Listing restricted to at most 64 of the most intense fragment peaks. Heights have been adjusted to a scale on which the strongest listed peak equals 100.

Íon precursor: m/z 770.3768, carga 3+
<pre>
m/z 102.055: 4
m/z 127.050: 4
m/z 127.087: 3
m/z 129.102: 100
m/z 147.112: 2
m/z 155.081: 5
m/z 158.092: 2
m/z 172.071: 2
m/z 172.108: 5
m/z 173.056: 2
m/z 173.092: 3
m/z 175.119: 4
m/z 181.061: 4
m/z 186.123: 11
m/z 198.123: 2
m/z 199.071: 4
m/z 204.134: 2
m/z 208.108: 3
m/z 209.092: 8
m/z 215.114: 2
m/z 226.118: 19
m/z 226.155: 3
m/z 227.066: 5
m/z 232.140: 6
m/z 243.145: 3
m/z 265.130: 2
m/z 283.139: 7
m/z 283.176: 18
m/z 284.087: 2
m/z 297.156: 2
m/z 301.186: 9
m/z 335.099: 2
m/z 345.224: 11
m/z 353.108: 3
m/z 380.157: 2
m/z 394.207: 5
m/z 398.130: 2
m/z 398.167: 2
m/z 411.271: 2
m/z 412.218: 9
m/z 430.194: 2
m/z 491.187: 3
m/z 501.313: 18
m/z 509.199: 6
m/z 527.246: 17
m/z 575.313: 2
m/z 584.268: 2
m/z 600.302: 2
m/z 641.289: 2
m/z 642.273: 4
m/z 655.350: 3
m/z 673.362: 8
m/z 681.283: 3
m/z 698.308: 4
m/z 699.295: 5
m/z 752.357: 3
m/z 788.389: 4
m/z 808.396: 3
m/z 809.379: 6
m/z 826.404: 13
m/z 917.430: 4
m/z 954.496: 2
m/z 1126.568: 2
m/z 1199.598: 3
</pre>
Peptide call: KIGGDAATTVNNNTPDFGFGGQK
Match confidence: uncertain, 55%
Precursor neutral mass: 2308.109 Da
Assigned peaks: {"y1-H2O": 129.10, "y1": 147.11, "y6 2+": 297.16, "y10 2+": 527.25, "y11 2+": 584.27, "y12 2+": 641.29, "y13 2+": 698.31}

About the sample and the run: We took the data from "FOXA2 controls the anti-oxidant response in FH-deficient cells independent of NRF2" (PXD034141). The sample was obtained from Mus musculus. Conditions of this sample: strain: Fh1fl/fl cell line; material: cells; genotype: wild type (Fh1 floxed); treatment: normal IgG pull-down; time: 48 hours culture; extract: RIME immunoprecipitation, on-bead tryptic digest. The digestion used trypsin. MS2 spectra: HCD, acquired on Q Exactive HF.